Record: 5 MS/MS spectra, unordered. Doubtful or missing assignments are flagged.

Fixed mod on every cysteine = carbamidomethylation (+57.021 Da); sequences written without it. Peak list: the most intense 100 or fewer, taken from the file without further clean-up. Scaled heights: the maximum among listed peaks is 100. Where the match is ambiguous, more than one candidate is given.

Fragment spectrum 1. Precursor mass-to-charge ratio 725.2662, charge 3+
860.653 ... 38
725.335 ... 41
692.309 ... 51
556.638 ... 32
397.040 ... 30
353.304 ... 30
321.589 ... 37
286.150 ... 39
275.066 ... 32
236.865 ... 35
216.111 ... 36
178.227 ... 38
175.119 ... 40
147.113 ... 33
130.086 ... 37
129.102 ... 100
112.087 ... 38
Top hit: unassigned
Measured neutral mass: 2172.777 Da

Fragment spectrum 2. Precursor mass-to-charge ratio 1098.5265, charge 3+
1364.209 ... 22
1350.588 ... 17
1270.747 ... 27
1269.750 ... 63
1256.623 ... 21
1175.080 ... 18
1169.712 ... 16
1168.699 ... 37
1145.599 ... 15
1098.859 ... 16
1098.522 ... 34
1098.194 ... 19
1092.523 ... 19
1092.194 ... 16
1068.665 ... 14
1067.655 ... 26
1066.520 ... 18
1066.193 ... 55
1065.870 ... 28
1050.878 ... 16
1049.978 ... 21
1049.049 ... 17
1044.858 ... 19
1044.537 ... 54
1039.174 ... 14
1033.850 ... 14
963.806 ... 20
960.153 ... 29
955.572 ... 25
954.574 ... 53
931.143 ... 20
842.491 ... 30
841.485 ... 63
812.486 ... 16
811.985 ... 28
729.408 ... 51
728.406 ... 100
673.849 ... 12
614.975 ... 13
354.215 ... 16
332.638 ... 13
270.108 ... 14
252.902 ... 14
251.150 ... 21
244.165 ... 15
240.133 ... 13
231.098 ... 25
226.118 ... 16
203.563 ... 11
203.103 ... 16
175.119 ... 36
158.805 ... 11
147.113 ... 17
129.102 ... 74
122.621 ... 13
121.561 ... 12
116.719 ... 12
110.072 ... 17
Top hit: unknown
Measured neutral mass: 3292.558 Da

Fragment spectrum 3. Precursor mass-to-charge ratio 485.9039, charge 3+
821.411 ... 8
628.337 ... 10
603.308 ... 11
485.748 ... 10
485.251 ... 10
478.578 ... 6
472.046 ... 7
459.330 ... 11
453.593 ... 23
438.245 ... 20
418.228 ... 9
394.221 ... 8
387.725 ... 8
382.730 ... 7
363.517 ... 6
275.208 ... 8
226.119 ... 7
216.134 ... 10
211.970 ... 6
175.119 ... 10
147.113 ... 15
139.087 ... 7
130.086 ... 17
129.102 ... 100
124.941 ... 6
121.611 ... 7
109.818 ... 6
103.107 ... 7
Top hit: unassigned
Measured neutral mass: 1454.690 Da

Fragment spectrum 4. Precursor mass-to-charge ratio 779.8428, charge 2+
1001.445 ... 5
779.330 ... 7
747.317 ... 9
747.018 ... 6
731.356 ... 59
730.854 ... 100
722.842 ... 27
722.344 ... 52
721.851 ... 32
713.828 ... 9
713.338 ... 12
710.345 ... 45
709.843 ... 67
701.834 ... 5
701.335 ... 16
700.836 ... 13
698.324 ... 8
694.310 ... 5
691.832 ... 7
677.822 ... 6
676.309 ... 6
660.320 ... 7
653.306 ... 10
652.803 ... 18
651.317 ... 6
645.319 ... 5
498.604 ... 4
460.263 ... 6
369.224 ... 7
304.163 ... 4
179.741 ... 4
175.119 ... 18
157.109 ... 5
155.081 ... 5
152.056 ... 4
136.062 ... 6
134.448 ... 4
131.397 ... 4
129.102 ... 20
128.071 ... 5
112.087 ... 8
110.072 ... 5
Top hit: unknown
Measured neutral mass: 1557.671 Da

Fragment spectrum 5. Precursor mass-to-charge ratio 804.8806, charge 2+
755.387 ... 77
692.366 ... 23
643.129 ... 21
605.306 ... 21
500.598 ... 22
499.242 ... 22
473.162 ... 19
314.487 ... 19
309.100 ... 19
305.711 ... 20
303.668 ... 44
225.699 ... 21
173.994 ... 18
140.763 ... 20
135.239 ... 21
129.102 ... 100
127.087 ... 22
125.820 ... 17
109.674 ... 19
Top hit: none found
Measured neutral mass: 1607.747 Da

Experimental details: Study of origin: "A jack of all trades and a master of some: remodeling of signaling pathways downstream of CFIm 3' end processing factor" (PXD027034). The sample was sourced from Homo sapiens. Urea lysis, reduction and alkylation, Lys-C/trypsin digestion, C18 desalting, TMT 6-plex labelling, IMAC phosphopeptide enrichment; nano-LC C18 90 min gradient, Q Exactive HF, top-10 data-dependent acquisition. Spectra from Q Exactive HF.